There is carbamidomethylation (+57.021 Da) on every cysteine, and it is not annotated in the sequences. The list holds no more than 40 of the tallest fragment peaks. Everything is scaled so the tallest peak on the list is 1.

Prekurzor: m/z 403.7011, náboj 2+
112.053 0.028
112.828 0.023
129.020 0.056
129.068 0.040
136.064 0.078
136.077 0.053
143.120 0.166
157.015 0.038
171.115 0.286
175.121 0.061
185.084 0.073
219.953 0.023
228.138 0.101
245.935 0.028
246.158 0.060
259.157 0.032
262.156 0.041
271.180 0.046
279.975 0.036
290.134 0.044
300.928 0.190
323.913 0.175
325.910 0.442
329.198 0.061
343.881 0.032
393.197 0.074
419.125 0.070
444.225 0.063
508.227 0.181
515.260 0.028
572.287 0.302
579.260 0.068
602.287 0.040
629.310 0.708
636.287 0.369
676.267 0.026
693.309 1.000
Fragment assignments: 175.121 = y1, 246.158 = y2, 393.197 = y3, 508.227 = y4, 579.260 = y5, 290.134 = y5^2, 636.287 = y6, 693.309 = y7, 171.115 = b2, 228.138 = b3, 329.198 = y3-64, 444.225 = y4-64, 572.287 = y6-64, 629.310 = y7-64, 143.120 = a2, 129.068 = int GA
Best hit: LGGADM[Oxidation]AR
ID confidence: confident
Modifications: oxidation on M6
Elemental formula: C31H55N11O12S
Matched intensity: 70%
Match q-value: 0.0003
Precursor neutral mass: 805.388 Da

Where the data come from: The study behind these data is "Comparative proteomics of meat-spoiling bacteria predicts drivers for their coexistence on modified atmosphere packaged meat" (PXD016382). Sample details: material: bacterial cells; medium: meat simulation medium; time: exponential growth phase. The peptides come from proteins digested with trypsin. The peptide ions were fragmented by HCD; the mass spectrometer was Q Exactive HF-X.